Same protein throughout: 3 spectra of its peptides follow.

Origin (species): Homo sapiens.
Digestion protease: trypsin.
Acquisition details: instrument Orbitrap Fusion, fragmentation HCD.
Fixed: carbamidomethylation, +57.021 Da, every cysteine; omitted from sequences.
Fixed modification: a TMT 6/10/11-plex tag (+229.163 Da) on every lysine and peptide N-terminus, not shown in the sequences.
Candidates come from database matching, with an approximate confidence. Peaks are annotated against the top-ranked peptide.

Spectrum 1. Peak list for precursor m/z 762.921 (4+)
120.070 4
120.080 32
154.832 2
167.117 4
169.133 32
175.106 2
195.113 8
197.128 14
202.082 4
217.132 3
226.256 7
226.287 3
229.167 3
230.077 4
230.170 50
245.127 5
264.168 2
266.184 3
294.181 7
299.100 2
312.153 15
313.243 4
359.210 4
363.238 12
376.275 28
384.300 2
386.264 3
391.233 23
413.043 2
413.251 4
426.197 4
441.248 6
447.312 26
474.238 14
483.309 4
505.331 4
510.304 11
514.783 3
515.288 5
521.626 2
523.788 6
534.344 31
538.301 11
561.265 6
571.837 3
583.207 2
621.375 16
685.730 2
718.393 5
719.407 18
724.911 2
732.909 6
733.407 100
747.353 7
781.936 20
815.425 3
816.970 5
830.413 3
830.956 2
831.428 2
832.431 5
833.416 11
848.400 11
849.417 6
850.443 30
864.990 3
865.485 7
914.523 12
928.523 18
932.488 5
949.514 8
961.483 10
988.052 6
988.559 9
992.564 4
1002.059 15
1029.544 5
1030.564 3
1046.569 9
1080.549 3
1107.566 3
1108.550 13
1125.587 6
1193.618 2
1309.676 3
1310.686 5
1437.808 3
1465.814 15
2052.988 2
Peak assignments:
- imm. F, 120.08
- internal PP-28, 167.12
- internal PV-28, 169.13
- internal PP, 195.11
- internal PV, 197.13
- internal NS, 202.08
- internal FP-28, 217.13
- internal DN, 230.08
- intact tag, 230.17
- internal FP, 245.13
- internal PPV, 294.18
- internal PVD, 312.15
- b1, 359.21
- y1, 376.28
- internal PPPV, 391.23
- internal PVDN, 426.20
- internal PPVF, 441.25
- y2, 447.31
- b2, 474.24
- internal FK, 505.33
- y8-18^2+, 514.78
- y8^2+, 523.79
- y3, 534.34
- internal PPPVF, 538.30
- b3, 561.27
- y4, 621.38
- y5-17, 718.39
- b8^2+, 733.41
- b4, 747.35
- b9^2+, 781.94
- y6-18, 832.43
- y6-17, 833.42
- b5, 848.40
- y6, 850.44
- b12^2+, 928.52
- y7-17, 932.49
- y7, 949.51
- b6, 961.48
- b13^2+, 1002.06
- y8-17, 1029.54
- y8, 1046.57
- a7, 1080.55
- b7, 1108.55
- y9, 1193.62
- a8, 1437.81
- b8, 1465.81
Proposed peptide: EDSWTLFKPPPVFPVDNSSAK [99%]

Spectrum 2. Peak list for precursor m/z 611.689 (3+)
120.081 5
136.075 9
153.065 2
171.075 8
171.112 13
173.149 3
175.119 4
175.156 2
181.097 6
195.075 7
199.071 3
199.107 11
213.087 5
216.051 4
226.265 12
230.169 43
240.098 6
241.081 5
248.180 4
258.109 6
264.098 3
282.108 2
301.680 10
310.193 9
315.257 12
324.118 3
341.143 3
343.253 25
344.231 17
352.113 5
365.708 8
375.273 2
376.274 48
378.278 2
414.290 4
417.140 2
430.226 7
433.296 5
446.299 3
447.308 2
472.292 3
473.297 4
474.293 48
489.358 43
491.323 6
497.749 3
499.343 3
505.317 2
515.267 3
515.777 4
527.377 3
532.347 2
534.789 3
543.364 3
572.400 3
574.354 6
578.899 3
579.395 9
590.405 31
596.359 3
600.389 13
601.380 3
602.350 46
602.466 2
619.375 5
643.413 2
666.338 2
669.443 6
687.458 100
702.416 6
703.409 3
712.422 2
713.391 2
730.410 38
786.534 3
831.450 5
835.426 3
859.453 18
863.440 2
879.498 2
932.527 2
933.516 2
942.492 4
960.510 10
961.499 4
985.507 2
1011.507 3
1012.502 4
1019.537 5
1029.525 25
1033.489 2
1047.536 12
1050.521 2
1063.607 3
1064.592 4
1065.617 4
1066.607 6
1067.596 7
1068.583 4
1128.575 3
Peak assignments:
- internal PT-28, 171.11
- internal PT-18, 181.10
- internal PT, 199.11
- intact tag, 230.17
- internal QE-18, 240.10
- internal QE, 258.11
- a1, 315.26
- b1, 343.25
- y4^2+, 344.23
- y1, 376.27
- a2, 446.30
- b2, 474.29
- y2, 489.36
- y3-18, 572.40
- a3, 574.35
- y3, 590.41
- b3, 602.35
- y4-18, 669.44
- y4, 687.46
- a4, 702.42
- b4, 730.41
- b5, 859.45
- b6-18, 942.49
- a7, 1019.54
- b7-18, 1029.53
- b7, 1047.54
Proposed peptide: IMQQETSVPTLK [99%]

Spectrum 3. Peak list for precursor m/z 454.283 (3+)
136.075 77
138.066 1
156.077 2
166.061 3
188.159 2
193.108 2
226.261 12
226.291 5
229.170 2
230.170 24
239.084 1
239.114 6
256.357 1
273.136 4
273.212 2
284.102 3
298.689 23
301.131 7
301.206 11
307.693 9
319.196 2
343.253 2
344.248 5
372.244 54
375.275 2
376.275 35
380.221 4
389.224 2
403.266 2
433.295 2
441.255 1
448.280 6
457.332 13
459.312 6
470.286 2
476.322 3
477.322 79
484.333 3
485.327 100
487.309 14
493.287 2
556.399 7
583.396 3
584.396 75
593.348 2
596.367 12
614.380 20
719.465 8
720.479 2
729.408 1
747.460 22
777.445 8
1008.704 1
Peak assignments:
- imm. Y, 136.08
- intact tag, 230.17
- internal HT, 239.11
- internal YH-28, 273.14
- a1, 273.21
- y3-18^2+, 298.69
- internal YH, 301.13
- b1, 301.21
- y3^2+, 307.69
- a2, 344.25
- b2, 372.24
- y1, 376.28
- y4-18^2+, 380.22
- y4^2+, 389.22
- parent-18^3+, 448.28
- a3, 457.33
- y2-18, 459.31
- y2, 477.32
- b3, 485.33
- b7^2+, 493.29
- a4, 556.40
- b4, 584.40
- y3-18, 596.37
- y3, 614.38
- a5, 719.47
- b5, 747.46
- y4, 777.45
Proposed peptide: AAIVYHTK [99%]

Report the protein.
FMR1-interacting protein NUFIP2 (NUFIP2, Q7Z417).

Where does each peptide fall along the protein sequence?
IMQQETSVPTLK (244-255), EDSWTLFKPPPVFPVDNSSAK (331-351), AAIVYHTK (660-667).

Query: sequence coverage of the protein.
Out of 695 residues, 41; that is 6%.